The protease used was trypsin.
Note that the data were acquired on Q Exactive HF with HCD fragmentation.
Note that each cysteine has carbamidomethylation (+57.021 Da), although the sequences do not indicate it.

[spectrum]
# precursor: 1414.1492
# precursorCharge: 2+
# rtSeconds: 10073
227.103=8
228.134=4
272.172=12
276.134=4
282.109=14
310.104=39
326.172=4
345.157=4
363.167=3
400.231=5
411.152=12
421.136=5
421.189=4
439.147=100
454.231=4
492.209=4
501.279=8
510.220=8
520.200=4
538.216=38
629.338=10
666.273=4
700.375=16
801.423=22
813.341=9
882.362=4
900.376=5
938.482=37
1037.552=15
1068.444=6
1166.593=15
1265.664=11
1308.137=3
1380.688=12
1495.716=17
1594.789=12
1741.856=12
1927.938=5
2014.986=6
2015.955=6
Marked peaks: int PE 227.10; int VQ 228.13; y2 272.17; int QF 276.13; a3 282.11; b3 310.10; int PEV 326.17; int QFS-H2O 345.16; int QFS 363.17; y3 400.23; a4 411.15; b4-H2O 421.14; int FSW 421.19; b4 439.15; int PEVQ 454.23; y4 501.28; a5 510.22; b5-H2O 520.20; b5 538.22; y5 629.34; b6 666.27; y6 700.38; y7 801.42; b7 813.34; b8-H2O 882.36; b8 900.38; y8 938.48; y9 1037.55; b9-H2O 1068.44; y10 1166.59; y11 1265.66; y22++ 1308.14; y12 1380.69; y13 1495.72; y14 1594.79; y15 1741.86; y16 1927.94
Peptide call: D(-h2o)DPEVQFSWFVDDVEVHTAQTQPR
Match probability: 45%
Alternatives: DD(-h2o)PEVQFSWFVDDVEVHTAQTQPR (45%)
Localization is not certain.